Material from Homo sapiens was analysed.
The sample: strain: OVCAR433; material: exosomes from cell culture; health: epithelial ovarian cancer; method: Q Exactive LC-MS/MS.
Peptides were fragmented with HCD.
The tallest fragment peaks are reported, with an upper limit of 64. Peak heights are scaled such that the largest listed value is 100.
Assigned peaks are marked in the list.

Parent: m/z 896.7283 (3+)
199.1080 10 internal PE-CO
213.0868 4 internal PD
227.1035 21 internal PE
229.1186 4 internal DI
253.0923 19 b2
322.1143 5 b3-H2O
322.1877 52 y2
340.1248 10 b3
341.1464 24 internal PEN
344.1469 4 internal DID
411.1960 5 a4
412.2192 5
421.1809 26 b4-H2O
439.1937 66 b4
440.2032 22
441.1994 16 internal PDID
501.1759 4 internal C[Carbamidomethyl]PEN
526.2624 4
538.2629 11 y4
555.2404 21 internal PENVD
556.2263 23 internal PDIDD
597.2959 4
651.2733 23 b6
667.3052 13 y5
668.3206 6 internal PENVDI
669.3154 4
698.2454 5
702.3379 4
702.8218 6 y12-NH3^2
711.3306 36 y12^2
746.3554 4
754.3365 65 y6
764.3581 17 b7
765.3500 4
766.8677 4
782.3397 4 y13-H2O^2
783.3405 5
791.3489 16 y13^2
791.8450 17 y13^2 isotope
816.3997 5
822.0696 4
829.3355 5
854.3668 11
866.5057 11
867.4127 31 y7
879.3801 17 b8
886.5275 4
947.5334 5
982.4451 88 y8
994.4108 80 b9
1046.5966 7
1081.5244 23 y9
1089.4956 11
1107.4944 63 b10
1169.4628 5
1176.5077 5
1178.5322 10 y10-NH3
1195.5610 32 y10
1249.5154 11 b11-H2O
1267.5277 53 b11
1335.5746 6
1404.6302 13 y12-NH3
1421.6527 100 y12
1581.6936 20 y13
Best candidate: HDSVPDIDDIC[Carbamidomethyl]PENVDISETDFR
Confidence: 99%
Modifications: carbamidomethylation on C11
Mass error: -1.0 ppm
Share of listed intensity explained: 88%
Protein match: Thrombospondin-1 (THBS1, P07996)
Protein positions: 936-958
Precursor neutral mass: 2687.163 Da
Residues whose order the peaks leave open: H1-D2, P5-D6, P12-E13, T20-D21, F22-R23